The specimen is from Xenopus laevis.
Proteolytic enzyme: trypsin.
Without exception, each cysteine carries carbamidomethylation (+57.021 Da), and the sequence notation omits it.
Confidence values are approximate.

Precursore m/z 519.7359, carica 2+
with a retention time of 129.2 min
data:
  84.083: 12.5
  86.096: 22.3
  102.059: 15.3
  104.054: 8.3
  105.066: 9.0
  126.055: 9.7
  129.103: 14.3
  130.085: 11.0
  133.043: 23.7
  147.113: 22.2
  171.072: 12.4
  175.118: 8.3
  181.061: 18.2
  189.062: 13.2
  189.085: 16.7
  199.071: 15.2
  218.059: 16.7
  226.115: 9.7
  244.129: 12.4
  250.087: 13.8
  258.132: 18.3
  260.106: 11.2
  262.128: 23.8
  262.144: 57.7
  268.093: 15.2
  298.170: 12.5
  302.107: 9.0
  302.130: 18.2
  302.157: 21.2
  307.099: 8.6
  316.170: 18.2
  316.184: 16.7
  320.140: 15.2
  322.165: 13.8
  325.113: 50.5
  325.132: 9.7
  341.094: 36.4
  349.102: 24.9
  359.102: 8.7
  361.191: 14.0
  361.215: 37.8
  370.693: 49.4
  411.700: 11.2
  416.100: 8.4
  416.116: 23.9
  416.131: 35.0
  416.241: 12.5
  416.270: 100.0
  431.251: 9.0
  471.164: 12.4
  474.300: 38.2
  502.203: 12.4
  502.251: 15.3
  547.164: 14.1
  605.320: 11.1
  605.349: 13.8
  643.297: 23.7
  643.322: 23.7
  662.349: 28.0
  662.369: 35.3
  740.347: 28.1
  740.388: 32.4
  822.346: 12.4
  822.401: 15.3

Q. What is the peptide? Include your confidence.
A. ESCGMLVDK
Match confidence: very high, 99%

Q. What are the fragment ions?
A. 262.14 y2, 474.30 y4, 361.22 y3, 416.13 b4-H2O, 662.35 y6, 349.10 int CGM, 133.04 immonium C(cam), 86.10 immonium L/I, 147.11 y1, 302.16 int GML, 189.09 a2, 102.06 a1, 822.40 y7, 199.07 b2-H2O, 129.10 y1-H2O, 547.16 b5-H2O, 84.08 immonium K-NH3, 244.13 y2-H2O, 411.70 y7++, 605.32 y5, 130.09 y1-NH3, 359.10 b3-H2O, 104.05 immonium M

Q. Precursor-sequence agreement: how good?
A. The error is +4.9 ppm relative to the theoretical m/z of 519.7334.

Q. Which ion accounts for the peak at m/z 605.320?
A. That peak, m/z 605.320, is y5: the last 5 residues (MLVDK), charge 1+.

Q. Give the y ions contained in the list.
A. y1, y2, y3, y4, y5, y6 and y7.

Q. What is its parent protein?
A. IgGFc-binding protein (fcgbp.S, A0A8J0TH49), residues 1051 to 1059; number of other genes with the same peptide: 1.